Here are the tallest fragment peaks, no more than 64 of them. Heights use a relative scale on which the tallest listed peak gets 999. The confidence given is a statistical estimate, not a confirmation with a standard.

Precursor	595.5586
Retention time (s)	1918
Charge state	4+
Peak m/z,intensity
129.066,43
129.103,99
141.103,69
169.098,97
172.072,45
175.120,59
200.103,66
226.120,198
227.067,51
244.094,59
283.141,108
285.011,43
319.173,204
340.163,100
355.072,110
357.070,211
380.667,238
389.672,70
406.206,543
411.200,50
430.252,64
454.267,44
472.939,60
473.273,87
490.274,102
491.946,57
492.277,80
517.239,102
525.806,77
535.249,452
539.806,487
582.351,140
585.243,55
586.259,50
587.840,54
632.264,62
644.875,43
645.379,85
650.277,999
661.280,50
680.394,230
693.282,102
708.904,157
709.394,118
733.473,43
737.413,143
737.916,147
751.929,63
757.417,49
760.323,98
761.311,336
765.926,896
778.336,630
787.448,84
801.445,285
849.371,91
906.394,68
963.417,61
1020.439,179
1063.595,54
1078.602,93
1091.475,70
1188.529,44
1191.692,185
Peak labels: 175.12 is y1 | 319.17 is y3 | 406.21 is y4 | 535.25 is y5 | 650.28 is y6 | 778.34 is y7 | 389.67 is y7++ | 849.37 is y8 | 906.39 is y9 | 963.42 is y10 | 1020.44 is y11 | 1091.48 is y12 | 1188.53 is y13 | 490.27 is b9++ | 1078.60 is b10 | 539.81 is b10++ | 1191.69 is b11 | 644.88 is b12++ | 430.25 is b12+++ | 680.39 is b13++ | 708.90 is b14++ | 472.94 is b14+++ | 737.41 is b15++ | 491.95 is b15+++ | 765.93 is b16++ | 801.45 is b17++ | 517.24 is y5-H2O | 632.26 is y6-H2O | 760.32 is y7-H2O | 761.31 is y7-NH3 | 380.67 is y7-H2O++ | 586.26 is y13-NH3++ | 587.84 is b11-NH3++ | 757.42 is b16-NH3++ | 129.07 is int. AG | 141.10 is int. PA-CO | 169.10 is int. PA | 172.07 is int. GGG | 200.10 is int. AQ | 226.12 is int. PAG | 244.09 is int. EN | 283.14 is int. PAGG | 340.16 is int. PAGGG | 411.20 is int. PAGGGA | 473.27 is b14+++ M+1 | 492.28 is b15+++ M+1 | 737.92 is b15++ M+1
Match: KSENPRGPLVLPAGGGAQDESGSR
Probability: 99%
Protein match: PWWP domain-containing DNA repair factor 3A (PWWP3A, Q2TAK8); Position in protein: 182-205; Measured neutral mass: 2378.205 Da; Residues the ladder does not order: K1-L9, G22-S23

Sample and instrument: Taxonomy: Homo sapiens. The peptides result from digestion with trypsin. Fragmentation was done with HCD.